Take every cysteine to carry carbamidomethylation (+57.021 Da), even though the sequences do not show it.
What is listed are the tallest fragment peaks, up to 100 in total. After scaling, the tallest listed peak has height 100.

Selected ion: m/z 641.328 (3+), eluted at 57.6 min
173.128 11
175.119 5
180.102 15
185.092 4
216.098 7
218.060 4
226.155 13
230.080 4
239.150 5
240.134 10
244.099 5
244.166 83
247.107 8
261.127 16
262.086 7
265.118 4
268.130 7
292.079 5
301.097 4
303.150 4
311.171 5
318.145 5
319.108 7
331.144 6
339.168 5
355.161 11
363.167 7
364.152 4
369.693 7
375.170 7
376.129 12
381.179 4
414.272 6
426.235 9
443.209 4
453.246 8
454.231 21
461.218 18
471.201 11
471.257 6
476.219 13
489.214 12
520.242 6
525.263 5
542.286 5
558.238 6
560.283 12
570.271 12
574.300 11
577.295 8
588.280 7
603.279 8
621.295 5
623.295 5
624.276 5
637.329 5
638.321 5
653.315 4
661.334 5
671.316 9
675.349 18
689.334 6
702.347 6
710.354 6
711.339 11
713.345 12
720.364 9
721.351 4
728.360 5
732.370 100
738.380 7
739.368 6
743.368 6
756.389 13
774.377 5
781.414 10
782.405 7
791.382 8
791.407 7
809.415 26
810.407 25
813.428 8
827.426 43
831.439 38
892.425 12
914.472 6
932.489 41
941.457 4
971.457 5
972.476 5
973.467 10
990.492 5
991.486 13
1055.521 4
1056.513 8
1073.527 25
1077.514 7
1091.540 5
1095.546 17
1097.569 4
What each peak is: 244.166 (y2+); 414.272 (y4+); 574.300 (y5+); 675.349 (y6+); 732.370 (y7+); 831.439 (y8+); 932.489 (y9+); 1095.546 (y10+); 471.257 (b4+); 756.389 (b7+); 827.426 (b8+); 990.492 (b9+); 1091.540 (b10+); 226.155 (y2-H2O+); 813.428 (y8-H2O+); 914.472 (y9-H2O+); 239.150 (b2-H2O+); 240.134 (b2-NH3+); 355.161 (b3-NH3+); 453.246 (b4-H2O+); 454.231 (b4-NH3+); 637.329 (b6-H2O+); 638.321 (b6-NH3+); 738.380 (b7-H2O+); 739.368 (b7-NH3+); 369.693 (b7-H2O++); 809.415 (b8-H2O+); 810.407 (b8-NH3+); 972.476 (b9-H2O+); 973.467 (b9-NH3+); 1073.527 (b10-H2O+); 185.092 (internal PS); 218.060 (internal CG); 247.107 (internal YT-H2O); 262.086 (internal TC); 265.118 (internal YT); 301.097 (internal GTC-H2O); 319.108 (internal GTC); 331.144 (internal CGI); 376.129 (internal GTCG); 520.242 (internal PSTAY)
Putative peptide: QKDVPSTAYTVGTCGIPK
Reliability: 99%
Elemental formula: C83H136N22O28S
Monoisotopic mass: 1920.9615 Da
Intensity explained: 60%
Bond coverage: 10 of 17
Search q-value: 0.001
Termini: one end was not made by the enzyme

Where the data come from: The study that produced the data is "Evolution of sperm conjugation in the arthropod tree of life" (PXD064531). Conditions of this sample: organism: Cuerna striata; material: spermatostyles (pooled from several males); extract: SDS-PAGE gel slice, in-gel tryptic digest; fraction: gel slice 3. Proteins were cut into peptides with trypsin. Data were collected on Orbitrap Fusion Lumos.